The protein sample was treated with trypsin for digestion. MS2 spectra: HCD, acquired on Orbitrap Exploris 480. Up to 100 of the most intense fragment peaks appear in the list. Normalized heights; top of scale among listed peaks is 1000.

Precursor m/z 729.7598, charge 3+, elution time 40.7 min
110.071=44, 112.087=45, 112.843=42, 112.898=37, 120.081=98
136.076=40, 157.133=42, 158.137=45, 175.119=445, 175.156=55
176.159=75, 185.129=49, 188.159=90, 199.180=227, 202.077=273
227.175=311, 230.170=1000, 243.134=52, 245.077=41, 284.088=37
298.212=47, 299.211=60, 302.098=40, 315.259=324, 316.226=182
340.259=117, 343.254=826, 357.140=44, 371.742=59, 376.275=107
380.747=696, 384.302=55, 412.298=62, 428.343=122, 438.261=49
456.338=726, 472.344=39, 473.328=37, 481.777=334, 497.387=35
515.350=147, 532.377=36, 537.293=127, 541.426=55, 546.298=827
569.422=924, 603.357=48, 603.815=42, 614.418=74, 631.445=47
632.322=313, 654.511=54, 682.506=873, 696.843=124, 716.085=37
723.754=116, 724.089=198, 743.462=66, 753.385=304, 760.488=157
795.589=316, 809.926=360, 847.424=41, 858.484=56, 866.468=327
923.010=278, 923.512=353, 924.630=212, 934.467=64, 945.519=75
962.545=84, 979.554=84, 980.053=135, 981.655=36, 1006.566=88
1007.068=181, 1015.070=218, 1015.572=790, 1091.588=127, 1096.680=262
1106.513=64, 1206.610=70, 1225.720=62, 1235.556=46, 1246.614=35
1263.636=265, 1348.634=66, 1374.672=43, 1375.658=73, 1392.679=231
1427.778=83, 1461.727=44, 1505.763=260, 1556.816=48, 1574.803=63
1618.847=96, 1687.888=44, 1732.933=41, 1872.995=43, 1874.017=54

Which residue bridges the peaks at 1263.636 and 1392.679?
That is a gap of 129.043, so it matches glutamate (E) (residue mass 129.043).

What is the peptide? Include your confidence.
(+229.16)-LILIIEGN(+0.98)ESDEVK(+229.16)R - 99%

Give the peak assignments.
175.119 y1
532.377 y2
631.445 y3
316.226 y3++
760.488 y4
380.747 y4++
438.261 y5++
962.545 y6
481.777 y6++
1091.588 y7
546.298 y7++
1206.610 y8
603.815 y8++
1263.636 y9
632.322 y9++
1392.679 y10
696.843 y10++
1505.763 y11
753.385 y11++
1618.847 y12
809.926 y12++
866.468 y13++
923.010 y14++
343.254 b1
456.338 b2
569.422 b3
682.506 b4
795.589 b5
924.630 b6
981.655 b7
1096.680 b8
1225.720 b9
1427.778 b11
1556.816 b12
515.350 y2-NH3
614.418 y3-NH3
743.462 y4-NH3
371.742 y4-H2O++
858.484 y5-NH3
945.519 y6-NH3
537.293 y7-H2O++
1246.614 y9-NH3
1374.672 y10-H2O
1375.658 y10-NH3
315.259 a1
428.343 a2
541.426 a3
654.511 a4
723.754 precursor-H2O+++
724.089 precursor-NH3+++
199.180 internal-IL-CO
227.175 internal-IL
243.134 internal-IE
245.077 internal-N(+0.98)E
284.088 internal-EGN(+0.98)-H2O
302.098 internal-EGN(+0.98)
340.259 internal-ILI
112.087 imm(R-NH3)
230.170 cleaved tag
923.512 y14++ isotope